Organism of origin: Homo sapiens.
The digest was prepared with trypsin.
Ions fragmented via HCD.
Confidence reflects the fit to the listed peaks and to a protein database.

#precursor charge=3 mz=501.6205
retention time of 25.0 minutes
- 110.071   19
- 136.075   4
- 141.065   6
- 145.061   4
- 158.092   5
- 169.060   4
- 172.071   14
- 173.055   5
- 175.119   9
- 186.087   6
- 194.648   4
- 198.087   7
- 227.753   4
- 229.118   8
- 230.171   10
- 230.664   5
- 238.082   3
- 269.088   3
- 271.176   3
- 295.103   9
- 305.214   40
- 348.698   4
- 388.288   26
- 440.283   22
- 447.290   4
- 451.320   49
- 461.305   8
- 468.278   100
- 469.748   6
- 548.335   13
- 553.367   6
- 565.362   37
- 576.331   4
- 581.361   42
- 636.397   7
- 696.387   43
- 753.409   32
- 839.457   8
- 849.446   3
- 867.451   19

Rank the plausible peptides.
#1 (tmtpro)-YLDGNANK(tmtpro): confident, 99%

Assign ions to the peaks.
451.320 (y1), 565.362 (y2), 636.397 (y3), 468.278 (b1), 581.361 (b2), 696.387 (b3), 753.409 (b4), 867.451 (b5), 548.335 (y2-NH3), 849.446 (b5-H2O), 440.283 (a1), 553.367 (a2), 839.457 (a5), 145.061 (internal DG-CO), 158.092 (internal NA-CO), 172.071 (internal GN), 173.055 (internal DG), 186.087 (internal NA), 229.118 (internal LD), 136.075 (immonium Y), 305.214 (intact tag)

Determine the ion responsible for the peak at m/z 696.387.
The m/z 696.387 peak is b3, meaning the first 3 residues (YLD), charge 1+.

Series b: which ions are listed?
b1, b2, b3, b4 and b5.